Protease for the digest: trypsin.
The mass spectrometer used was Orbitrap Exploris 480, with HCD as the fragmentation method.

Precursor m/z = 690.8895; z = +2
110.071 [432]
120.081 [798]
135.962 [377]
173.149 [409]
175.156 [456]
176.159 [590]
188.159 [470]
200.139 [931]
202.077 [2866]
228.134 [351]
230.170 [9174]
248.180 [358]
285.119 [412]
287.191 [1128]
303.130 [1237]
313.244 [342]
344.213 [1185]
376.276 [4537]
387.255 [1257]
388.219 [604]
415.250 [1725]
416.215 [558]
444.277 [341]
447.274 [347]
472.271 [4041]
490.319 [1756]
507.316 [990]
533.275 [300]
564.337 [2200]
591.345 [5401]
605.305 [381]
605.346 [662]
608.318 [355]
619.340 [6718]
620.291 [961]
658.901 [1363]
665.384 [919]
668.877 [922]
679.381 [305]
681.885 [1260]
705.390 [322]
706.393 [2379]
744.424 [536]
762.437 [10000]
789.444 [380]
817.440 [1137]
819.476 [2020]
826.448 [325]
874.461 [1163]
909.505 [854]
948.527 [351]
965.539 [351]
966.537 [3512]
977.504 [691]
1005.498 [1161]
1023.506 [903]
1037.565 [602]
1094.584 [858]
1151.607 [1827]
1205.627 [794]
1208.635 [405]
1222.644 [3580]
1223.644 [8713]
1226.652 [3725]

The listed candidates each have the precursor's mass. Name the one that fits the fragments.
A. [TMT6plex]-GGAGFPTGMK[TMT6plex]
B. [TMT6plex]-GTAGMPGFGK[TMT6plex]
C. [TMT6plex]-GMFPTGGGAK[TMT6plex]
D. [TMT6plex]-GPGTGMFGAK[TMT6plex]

A, i.e. [TMT6plex]-GGAGFPTGMK[TMT6plex].

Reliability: secure, 99%
Assigned peaks: immonium F (120.081) | intact tag (230.170) | b1 (287.191) | b2 (344.213) | y1 (376.276) | a3 (387.255) | b3 (415.250) | a4 (444.277) | b4 (472.271) | y2 (507.316) | y3 (564.337) | a5 (591.345) | b5 (619.340) | y4 (665.384) | prec-H2O++ (681.885) | y5-H2O (744.424) | y5 (762.437) | a7 (789.444) | b7 (817.440) | b8 (874.461) | y6 (909.505) | a9 (977.504) | b9 (1005.498) | y8 (1037.565) | y9 (1094.584)